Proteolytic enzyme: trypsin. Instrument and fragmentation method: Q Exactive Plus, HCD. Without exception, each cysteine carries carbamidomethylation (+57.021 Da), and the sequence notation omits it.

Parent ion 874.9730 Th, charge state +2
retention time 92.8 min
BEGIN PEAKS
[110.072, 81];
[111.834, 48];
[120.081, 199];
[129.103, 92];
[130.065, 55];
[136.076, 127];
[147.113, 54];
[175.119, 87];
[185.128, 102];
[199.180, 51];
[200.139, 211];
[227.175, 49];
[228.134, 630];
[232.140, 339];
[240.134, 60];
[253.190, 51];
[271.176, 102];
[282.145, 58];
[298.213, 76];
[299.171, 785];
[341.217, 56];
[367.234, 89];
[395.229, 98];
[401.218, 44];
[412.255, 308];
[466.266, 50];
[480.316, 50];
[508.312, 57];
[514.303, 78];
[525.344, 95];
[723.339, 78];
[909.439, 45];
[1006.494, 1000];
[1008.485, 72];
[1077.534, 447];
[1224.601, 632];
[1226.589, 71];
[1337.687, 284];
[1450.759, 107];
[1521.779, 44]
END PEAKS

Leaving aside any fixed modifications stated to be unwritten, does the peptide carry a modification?
No.

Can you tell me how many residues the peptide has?
The peptide has 16 residues.

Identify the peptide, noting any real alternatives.
NLALLFAPSVFQTDGR
Certainty: very high, 99%
Runners-up: n/a

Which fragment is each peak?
{"imm(F)": 120.081, "y1+": 175.119, "int(LA)": 185.128, "int(LL-CO)": 199.180, "a2+": 200.139, "int(LL)": 227.175, "b2+": 228.134, "y2+": 232.140, "a3+": 271.176, "b3-NH3+": 282.145, "int(LAL)": 298.213, "b3+": 299.171, "b4-NH3+": 395.229, "b4+": 412.255, "b5-NH3+": 508.312, "b5+": 525.344, "y6+": 723.339, "y8+": 909.439, "y9+": 1006.494, "y10+": 1077.534, "y11+": 1224.601, "y12+": 1337.687, "y13+": 1450.759}

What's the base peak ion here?
That peak, m/z 1006.494, is y9+: the last 9 residues (PSVFQTDGR), charge 1+.